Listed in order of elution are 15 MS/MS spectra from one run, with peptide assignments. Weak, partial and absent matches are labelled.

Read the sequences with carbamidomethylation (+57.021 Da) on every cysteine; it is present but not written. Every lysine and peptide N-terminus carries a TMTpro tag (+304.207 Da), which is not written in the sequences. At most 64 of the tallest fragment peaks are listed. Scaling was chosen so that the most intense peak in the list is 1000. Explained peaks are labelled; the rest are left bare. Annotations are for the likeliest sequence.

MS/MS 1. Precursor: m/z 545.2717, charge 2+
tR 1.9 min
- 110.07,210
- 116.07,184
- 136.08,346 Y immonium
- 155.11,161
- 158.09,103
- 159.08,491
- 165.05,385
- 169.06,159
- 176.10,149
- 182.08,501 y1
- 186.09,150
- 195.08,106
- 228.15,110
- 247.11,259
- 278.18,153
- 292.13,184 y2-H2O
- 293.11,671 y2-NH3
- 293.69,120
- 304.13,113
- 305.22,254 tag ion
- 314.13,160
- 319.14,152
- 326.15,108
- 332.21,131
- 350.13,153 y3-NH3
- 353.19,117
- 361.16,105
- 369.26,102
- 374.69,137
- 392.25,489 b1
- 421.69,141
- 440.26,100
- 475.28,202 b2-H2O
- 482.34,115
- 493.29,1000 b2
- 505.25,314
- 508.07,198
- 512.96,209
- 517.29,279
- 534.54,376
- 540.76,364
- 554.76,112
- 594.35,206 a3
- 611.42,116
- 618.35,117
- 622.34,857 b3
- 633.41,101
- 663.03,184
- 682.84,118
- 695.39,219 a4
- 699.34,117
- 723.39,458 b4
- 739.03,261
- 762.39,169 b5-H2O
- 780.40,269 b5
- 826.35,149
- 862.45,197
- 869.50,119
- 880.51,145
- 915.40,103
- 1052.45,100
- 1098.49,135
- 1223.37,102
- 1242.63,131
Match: STETGQY (prob. 0.99)
Modified residues: only the fixed ones; Formula: C40[13C]7H73N9[15N]2O18; Calculated monoisotopic mass: 1088.5311 Da; Protein: Fibroblast growth factor 1 (FGF1, P05230); Position in protein: 73-79; Peptide ends: one end was not made by the enzyme

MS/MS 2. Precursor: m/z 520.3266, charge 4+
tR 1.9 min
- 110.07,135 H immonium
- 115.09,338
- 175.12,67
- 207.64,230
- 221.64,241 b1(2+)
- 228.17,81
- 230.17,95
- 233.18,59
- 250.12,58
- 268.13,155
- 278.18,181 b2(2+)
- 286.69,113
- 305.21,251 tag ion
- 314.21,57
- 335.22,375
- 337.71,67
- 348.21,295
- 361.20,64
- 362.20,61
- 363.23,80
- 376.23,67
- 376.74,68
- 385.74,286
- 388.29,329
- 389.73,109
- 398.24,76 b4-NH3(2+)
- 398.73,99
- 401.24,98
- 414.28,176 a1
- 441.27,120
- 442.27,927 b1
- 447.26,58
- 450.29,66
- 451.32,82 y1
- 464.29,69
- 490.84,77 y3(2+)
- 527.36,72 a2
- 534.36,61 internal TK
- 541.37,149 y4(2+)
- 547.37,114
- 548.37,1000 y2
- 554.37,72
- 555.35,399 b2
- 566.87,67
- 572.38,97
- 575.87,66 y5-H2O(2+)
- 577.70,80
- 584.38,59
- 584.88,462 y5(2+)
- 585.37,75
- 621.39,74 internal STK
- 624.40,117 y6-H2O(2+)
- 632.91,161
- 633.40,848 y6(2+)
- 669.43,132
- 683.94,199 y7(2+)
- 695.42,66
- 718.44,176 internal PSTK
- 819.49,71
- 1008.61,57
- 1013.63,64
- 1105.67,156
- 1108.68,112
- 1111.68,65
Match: HLRTPSTKPK via the M+1 peak (prob. 0.90)
Modified residues: only the fixed ones; Formula: C75[13C]21H164N20[15N]6O23; Calculated monoisotopic mass: 2076.2989 Da; Protein: Cytospin-B (SPECC1, Q5M775); Position in protein: 146-155

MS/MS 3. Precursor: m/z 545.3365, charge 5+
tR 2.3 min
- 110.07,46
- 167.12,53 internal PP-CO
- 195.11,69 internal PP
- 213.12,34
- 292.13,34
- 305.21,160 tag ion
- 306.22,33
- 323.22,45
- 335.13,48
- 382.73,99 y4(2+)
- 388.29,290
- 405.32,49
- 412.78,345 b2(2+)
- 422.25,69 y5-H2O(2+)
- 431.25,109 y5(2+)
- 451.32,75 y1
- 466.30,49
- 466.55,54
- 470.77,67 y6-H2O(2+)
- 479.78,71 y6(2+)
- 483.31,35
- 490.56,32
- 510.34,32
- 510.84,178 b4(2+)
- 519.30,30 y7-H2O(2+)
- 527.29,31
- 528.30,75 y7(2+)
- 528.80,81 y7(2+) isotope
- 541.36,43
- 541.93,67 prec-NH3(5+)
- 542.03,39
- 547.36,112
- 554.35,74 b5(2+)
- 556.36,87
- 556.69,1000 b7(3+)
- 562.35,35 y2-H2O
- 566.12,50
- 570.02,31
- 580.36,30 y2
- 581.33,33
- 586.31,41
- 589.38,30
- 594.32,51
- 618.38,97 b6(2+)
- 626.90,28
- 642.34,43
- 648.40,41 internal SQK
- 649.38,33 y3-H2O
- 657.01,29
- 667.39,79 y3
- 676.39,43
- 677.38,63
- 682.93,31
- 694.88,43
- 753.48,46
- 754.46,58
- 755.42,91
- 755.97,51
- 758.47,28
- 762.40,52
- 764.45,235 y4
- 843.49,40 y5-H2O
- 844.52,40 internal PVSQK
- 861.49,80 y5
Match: SKPVSQKPPPPSEK (prob. 0.99)
Modified residues: only the fixed ones; Formula: C99[13C]28H212N22[15N]8O33; Calculated monoisotopic mass: 2721.6535 Da; Protein: BAG family molecular chaperone regulator 3 (BAG3, O95817); Position in protein: 348-361; Peptide ends: one end was not made by the enzyme

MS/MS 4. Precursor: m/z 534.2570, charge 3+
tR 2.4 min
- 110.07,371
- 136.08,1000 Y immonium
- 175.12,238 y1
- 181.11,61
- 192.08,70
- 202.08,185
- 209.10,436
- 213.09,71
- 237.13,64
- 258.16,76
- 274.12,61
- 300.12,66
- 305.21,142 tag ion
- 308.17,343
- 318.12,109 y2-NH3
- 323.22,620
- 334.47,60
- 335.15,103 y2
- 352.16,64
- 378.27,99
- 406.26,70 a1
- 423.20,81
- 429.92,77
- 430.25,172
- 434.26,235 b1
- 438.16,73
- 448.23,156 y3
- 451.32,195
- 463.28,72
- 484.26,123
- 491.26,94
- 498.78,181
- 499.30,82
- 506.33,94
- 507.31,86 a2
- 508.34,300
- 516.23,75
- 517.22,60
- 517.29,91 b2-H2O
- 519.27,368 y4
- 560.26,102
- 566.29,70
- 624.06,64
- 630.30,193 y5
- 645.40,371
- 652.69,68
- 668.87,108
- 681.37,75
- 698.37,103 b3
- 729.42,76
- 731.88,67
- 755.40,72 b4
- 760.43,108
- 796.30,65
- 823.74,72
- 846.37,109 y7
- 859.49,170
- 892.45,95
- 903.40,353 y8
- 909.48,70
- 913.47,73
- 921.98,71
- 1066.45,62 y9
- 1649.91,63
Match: ETYGDTE[-18.0106]AICR (prob. 0.45) / ETYGDT[-18.0106]EAICR (prob. 0.30) / ETYGD[-18.0106]TEAICR (prob. 0.15)
These differ only in where the modification sits.
Protein: Plasma membrane calcium-transporting ATPase 2 (ATP2B2, Q01814); Position in protein: 48-58

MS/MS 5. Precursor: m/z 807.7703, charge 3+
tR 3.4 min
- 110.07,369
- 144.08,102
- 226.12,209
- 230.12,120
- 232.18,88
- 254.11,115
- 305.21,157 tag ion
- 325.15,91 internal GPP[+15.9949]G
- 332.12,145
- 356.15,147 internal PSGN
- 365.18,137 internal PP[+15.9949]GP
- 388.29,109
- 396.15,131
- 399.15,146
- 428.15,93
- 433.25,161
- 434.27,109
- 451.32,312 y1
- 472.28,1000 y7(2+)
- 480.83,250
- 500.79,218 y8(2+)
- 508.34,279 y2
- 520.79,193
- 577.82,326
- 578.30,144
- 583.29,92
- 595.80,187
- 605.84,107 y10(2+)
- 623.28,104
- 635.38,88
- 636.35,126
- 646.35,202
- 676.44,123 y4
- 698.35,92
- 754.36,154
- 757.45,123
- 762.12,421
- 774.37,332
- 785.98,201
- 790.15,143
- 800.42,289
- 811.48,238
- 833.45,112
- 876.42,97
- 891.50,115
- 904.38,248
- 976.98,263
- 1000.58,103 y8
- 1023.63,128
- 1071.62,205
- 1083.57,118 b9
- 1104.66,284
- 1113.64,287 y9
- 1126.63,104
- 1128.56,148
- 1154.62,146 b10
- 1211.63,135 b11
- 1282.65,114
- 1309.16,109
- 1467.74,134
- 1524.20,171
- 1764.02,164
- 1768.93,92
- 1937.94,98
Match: VGPP[+15.9949]GPSGNAGPP[+15.9949]GPP[+15.9949]GPAGK (prob. 0.30)

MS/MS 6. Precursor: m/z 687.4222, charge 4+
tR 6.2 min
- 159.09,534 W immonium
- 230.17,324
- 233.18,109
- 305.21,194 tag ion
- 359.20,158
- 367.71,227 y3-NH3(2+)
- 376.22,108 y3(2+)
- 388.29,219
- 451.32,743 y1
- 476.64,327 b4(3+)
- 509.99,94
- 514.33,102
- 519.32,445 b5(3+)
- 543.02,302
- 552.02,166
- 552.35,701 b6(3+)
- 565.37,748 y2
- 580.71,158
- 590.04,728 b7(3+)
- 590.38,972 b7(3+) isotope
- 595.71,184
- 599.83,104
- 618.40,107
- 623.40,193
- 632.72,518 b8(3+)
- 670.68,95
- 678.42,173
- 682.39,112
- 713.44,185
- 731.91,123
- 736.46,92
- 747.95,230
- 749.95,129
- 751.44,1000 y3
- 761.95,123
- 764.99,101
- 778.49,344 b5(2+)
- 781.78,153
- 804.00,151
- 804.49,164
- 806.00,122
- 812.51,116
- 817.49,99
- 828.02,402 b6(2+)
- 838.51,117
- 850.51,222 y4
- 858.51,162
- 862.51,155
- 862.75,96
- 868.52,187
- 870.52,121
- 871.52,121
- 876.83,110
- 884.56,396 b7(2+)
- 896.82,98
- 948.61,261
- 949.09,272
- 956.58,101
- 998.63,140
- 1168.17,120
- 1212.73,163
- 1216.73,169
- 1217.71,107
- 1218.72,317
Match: KKEEQVIQVWNK via the M+1 peak (prob. 0.90) / KKEEQVIQ[+0.9840]VWNK (prob. 0.10)
A deamidated peptide is hard to tell from a heavier isotope of the unmodified one.
Modified residues: only the fixed ones; Formula: C101[13C]28H213N23[15N]8O32; Calculated monoisotopic mass: 2744.6695 Da; Protein: Protein PRRC2C (PRRC2C, Q9Y520); Position in protein: 1700-1711

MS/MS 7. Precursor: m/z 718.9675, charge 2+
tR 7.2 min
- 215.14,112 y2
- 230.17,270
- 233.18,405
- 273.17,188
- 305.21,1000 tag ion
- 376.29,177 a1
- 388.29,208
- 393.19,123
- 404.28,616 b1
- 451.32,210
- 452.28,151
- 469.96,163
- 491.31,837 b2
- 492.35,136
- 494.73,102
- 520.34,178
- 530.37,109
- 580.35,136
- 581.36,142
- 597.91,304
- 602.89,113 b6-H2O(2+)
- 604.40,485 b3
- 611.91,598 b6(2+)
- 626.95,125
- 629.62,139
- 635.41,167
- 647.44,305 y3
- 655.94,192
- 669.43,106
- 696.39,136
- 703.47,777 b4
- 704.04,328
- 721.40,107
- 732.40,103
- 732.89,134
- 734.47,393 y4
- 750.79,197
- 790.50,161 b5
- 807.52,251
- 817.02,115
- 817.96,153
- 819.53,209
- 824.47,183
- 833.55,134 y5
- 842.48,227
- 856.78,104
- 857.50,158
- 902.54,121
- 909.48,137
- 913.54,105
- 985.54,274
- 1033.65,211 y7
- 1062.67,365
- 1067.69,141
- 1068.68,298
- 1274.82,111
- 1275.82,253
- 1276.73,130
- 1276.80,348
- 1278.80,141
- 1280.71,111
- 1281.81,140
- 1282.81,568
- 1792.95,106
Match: VSIVSKPV (prob. 0.99)
Modified residues: only the fixed ones; Formula: C54[13C]14H119N11[15N]4O17; Calculated monoisotopic mass: 1435.9259 Da; Protein: Rho GTPase-activating protein 35 (ARHGAP35, Q9NRY4); Position in protein: 1149-1156; Peptide ends: one end was not made by the enzyme

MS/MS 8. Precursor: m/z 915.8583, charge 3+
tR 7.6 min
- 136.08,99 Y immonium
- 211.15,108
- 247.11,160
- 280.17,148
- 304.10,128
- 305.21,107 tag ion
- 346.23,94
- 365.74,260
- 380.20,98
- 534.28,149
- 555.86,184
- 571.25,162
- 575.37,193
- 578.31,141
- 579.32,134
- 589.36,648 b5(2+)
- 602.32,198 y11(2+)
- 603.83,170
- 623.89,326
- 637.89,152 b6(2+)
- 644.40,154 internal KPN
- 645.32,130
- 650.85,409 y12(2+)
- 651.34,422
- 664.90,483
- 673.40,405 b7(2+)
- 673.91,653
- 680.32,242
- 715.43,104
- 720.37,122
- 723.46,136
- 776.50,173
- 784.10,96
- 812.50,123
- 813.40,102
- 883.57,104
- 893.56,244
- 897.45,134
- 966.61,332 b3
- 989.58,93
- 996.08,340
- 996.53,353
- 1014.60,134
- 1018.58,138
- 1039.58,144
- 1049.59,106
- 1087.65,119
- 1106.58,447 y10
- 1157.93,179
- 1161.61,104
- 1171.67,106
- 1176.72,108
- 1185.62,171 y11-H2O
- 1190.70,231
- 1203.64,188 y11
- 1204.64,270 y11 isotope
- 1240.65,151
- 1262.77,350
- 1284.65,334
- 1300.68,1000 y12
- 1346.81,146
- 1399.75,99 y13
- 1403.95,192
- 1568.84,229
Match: TQKPNPAVPPPLSSSPLYSR via the M+1 peak (prob. 0.90)
Modified residues: only the fixed ones; Formula: C112[13C]14H204N28[15N]4O35; Calculated monoisotopic mass: 2743.5518 Da; Protein: GATOR1 complex protein DEPDC5 (DEPDC5, O75140); Position in protein: 819-838

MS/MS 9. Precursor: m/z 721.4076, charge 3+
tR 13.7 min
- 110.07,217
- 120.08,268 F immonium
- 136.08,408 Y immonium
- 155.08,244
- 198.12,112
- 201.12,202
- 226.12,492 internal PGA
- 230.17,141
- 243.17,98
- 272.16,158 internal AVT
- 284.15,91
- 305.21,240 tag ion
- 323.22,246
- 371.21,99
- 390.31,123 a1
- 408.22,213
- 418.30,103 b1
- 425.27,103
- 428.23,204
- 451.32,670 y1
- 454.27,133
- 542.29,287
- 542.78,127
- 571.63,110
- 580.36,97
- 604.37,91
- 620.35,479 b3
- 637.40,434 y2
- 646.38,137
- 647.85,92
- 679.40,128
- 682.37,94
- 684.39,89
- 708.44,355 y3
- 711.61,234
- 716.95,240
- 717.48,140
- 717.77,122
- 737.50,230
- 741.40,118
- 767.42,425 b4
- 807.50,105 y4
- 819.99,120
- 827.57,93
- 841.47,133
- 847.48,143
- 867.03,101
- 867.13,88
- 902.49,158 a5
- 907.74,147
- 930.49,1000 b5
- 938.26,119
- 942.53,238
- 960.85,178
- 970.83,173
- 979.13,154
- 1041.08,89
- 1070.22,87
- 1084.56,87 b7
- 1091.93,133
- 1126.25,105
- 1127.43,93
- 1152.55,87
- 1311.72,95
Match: ISDFYPGAVTVAWK (prob. 0.99)
Modified residues: only the fixed ones; Formula: C91[13C]14H158N18[15N]4O26; Calculated monoisotopic mass: 2161.2069 Da; Peptide ends: one end was not made by the enzyme

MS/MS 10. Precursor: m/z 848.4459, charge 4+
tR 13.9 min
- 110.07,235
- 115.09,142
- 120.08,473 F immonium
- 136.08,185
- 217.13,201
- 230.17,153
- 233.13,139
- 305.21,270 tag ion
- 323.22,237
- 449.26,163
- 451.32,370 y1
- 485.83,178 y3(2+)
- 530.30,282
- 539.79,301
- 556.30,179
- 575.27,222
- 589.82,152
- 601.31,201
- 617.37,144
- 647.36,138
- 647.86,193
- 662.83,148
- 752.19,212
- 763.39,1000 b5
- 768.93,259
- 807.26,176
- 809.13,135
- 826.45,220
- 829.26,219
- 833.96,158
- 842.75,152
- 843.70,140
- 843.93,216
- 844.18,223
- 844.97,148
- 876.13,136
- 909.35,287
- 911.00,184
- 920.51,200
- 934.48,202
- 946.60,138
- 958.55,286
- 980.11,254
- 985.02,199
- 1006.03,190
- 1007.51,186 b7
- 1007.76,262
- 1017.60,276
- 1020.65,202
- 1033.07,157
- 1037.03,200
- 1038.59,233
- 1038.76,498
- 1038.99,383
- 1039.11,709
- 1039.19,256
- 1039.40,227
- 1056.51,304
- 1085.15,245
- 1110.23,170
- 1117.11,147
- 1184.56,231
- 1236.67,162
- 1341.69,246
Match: AGQSDPFLGM[+15.9949]IMGLGGGMDFDSKK via the M+3 peak (prob. 0.45) / AGQSDPFLGMIMGLGGGM[+15.9949]DFDSKK via the M+3 peak (prob. 0.10) / AGQSDPFLGMIM[+15.9949]GLGGGMDFDSKK via the M+3 peak (prob. 0.05)
These differ only in where the modification sits.

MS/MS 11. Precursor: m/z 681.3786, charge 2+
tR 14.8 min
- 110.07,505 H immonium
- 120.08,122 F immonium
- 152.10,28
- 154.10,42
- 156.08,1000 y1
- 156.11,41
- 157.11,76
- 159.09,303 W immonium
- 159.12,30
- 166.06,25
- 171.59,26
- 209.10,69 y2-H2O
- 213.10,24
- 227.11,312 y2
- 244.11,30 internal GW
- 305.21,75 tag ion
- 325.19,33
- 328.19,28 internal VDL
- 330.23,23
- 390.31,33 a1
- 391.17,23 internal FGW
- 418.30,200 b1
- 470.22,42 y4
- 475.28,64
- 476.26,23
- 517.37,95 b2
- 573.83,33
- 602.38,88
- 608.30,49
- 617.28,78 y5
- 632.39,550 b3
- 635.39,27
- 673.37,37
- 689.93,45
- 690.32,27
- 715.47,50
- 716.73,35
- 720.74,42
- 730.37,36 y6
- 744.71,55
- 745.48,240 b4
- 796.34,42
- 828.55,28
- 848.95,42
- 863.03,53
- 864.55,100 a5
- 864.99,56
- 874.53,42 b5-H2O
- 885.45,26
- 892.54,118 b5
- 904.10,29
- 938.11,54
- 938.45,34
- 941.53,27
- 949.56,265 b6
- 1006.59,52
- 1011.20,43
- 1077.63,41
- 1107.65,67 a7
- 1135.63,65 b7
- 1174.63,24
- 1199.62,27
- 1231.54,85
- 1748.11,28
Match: LVDLFGWAH (prob. 0.99)
Modified residues: only the fixed ones; Formula: C60[13C]7H97N13[15N]2O15; Calculated monoisotopic mass: 1360.7464 Da; Protein: Gamma-adducin (ADD3, Q9UEY8); Position in protein: 147-155; Peptide ends: one end was not made by the enzyme

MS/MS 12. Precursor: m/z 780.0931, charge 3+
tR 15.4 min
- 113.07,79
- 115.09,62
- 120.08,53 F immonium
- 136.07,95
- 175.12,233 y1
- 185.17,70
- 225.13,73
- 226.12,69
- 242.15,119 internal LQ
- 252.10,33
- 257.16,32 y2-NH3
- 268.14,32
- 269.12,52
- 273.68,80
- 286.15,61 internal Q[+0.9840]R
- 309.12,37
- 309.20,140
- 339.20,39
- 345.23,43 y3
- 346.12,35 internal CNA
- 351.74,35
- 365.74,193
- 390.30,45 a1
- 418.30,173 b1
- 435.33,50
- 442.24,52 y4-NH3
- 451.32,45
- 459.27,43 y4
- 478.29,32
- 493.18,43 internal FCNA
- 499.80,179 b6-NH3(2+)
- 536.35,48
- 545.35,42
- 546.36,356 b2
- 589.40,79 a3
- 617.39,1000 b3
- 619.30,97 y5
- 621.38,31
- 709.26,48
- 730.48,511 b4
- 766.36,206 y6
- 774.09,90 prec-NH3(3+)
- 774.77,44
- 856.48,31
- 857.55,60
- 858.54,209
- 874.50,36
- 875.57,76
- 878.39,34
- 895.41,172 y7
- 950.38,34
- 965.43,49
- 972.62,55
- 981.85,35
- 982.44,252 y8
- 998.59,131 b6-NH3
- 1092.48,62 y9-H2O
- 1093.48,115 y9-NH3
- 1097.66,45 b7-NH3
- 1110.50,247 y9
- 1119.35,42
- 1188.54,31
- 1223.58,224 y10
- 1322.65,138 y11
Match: LQALQ[+0.9840]RVLQSEFCNAVR via the M+1 peak (prob. 0.90)
Modified residues: deamidation on Q5; Formula: C95[13C]7H170N28[15N]2O30S; Calculated monoisotopic mass: 2336.2595 Da; Protein: Protein lin-7 homolog C (LIN7C, Q9NUP9); Position in protein: 35-51

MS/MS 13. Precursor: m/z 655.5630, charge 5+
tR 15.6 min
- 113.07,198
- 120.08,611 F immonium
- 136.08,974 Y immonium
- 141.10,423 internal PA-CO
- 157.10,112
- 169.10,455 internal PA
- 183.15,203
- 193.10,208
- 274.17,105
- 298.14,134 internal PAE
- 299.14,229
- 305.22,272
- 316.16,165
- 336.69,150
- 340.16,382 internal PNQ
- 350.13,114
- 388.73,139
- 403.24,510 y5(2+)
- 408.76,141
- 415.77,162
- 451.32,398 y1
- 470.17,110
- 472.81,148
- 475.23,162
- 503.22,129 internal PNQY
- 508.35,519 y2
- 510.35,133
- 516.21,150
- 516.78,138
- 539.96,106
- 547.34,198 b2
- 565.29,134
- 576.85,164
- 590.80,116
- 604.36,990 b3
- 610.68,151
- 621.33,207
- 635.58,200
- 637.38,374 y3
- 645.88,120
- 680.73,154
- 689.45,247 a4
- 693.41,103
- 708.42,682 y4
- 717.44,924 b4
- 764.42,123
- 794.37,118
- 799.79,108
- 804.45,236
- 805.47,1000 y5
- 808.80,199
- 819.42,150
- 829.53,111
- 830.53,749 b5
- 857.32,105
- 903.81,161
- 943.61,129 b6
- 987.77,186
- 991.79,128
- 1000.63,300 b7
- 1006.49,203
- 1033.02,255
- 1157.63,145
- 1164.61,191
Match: LEGLLLGYGSNVSPNQYFPLPAEGK via the M+2 peak (prob. 0.90)
Modified residues: only the fixed ones; Formula: C139[13C]14H237N31[15N]4O43; Calculated monoisotopic mass: 3270.7786 Da; Protein: Target of Nesh-SH3 (ABI3BP, Q7Z7G0); Position in protein: 56-80

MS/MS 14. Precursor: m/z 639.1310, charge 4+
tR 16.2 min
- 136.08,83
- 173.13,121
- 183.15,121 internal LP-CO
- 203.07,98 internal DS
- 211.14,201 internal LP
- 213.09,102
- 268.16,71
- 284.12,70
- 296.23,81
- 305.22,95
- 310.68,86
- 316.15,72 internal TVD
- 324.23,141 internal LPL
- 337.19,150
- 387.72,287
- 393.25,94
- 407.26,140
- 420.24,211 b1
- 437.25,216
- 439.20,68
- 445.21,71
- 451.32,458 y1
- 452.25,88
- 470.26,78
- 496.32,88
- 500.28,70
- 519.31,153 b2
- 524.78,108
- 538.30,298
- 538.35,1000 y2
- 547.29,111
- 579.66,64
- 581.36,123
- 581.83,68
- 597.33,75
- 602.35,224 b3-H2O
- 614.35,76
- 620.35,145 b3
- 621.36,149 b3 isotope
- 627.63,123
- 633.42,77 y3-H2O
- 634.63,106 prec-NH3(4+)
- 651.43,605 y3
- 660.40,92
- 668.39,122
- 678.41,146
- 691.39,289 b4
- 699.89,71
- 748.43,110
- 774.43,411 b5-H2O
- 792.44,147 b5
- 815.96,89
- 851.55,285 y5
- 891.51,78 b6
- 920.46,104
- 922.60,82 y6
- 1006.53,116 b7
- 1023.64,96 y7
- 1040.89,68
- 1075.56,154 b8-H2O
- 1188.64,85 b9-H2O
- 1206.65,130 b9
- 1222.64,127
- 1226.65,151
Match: DVTATVDSLPLITASILSK via the M+1 peak (prob. 0.99)
Modified residues: only the fixed ones; Formula: C102[13C]14H200N22[15N]4O36; Calculated monoisotopic mass: 2551.4970 Da; Protein: Thymidine phosphorylase (TYMP, P19971); Position in protein: 203-221

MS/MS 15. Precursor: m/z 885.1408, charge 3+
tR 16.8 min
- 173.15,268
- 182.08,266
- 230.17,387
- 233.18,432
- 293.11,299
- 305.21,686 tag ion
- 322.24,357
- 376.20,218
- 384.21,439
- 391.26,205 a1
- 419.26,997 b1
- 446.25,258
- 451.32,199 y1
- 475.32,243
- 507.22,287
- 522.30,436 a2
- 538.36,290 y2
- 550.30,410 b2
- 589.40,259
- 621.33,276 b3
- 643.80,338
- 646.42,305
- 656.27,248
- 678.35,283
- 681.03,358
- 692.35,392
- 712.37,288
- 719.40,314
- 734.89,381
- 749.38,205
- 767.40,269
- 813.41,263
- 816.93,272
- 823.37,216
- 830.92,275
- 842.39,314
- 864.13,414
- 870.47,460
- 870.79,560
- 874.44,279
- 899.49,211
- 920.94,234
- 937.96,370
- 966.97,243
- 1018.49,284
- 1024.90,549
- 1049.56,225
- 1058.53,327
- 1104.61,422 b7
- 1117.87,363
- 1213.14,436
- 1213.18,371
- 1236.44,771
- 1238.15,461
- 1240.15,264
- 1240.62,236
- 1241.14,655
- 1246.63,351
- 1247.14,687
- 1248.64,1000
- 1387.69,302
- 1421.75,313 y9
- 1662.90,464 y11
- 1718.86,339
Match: NMAEQIIQEIYSQIQSK with a sodium ion in place of a proton (+21.982 Da) (unlocalised) (prob. 0.90)
Protein: Transketolase (TKT, P29401); Position in protein: 265-281

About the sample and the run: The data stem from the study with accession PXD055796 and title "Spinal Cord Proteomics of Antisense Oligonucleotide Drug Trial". Origin (species): Homo sapiens. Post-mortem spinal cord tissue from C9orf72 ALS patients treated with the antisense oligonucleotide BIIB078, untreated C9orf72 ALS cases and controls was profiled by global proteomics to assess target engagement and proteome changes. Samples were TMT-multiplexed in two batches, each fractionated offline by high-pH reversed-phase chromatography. Sample details: run type: fraction series; material: spinal cord tissue; extract: high-pH reversed-phase peptide fraction; fraction: 28. Digestion: trypsin. Instrument and fragmentation method: Orbitrap Astral, HCD.